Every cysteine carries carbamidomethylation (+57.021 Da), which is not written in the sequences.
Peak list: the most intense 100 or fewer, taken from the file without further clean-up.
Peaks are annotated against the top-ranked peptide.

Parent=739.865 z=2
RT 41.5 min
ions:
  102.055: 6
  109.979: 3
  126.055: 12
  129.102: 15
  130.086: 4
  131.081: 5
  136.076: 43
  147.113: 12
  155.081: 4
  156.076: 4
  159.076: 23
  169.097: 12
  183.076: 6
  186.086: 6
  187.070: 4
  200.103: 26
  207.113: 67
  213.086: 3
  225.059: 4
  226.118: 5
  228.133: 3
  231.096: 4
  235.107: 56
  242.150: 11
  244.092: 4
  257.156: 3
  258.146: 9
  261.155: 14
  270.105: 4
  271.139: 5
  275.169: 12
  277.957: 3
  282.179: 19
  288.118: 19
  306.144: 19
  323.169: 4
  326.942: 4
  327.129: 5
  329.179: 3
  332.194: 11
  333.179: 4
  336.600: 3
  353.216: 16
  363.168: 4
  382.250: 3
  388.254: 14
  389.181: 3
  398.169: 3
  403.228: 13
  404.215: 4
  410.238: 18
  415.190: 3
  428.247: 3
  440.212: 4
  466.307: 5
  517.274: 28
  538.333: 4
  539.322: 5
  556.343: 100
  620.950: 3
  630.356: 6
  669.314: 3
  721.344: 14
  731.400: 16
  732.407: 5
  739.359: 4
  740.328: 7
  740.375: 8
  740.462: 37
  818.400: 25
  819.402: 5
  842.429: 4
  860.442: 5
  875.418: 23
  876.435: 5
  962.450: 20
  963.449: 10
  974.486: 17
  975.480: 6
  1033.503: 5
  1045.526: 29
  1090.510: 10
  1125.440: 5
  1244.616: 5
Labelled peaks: no assignments
Best hit: none found
Measured neutral mass: 1477.715 Da

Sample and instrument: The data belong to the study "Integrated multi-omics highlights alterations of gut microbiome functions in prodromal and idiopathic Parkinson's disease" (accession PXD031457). Recorded for this sample: organism: human gut metagenome; material: feces; clinical group: idiopathic REM sleep behaviour disorder. Proteins were digested with trypsin. Spectrometer: Q Exactive HF.